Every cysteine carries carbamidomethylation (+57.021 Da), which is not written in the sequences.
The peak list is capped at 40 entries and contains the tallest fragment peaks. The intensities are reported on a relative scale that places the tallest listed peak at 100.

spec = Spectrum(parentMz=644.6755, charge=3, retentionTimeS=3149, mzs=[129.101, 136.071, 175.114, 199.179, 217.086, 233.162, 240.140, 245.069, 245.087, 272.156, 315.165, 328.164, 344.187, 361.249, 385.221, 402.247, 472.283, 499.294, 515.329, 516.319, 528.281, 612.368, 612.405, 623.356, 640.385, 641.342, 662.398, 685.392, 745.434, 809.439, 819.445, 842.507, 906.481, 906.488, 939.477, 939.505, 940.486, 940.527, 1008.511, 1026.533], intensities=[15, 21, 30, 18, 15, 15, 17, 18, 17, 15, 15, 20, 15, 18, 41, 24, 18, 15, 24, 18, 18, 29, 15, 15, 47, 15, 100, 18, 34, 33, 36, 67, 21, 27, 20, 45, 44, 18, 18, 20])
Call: IIRQEPSDSPM(+15.99)FIINR - 0.90
Modifications: oxidation on M11
Theoretical neutral mass: 1930.9935 Da
Cleavages seen: 7 of 15
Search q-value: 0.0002
Source protein: Desmoglein-1 (DSG1, Q02413)
Protein positions: 198-213
Taxon: Homo sapiens
Neutral mass: 1931.005 Da
Order not fixed by the main ion series: I1-E5, P6-D8, I14-R16
What each peak is:
  662.398 y(5)
  640.385 b(5)
  385.221 y(3)-NH3
  745.434 y(6)-CH4SO
  809.439 y(6)
  906.488 y(7)
  402.247 y(3)
  515.329 y(4)
  939.477 b(8)
  1026.533 b(9)
  199.179 a(2)
  1008.511 b(9)-H2O
  623.356 b(5)-NH3

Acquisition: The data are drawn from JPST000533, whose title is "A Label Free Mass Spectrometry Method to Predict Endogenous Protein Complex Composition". In terms of species, the sample is from Arabidopsis thaliana. Protease: trypsin.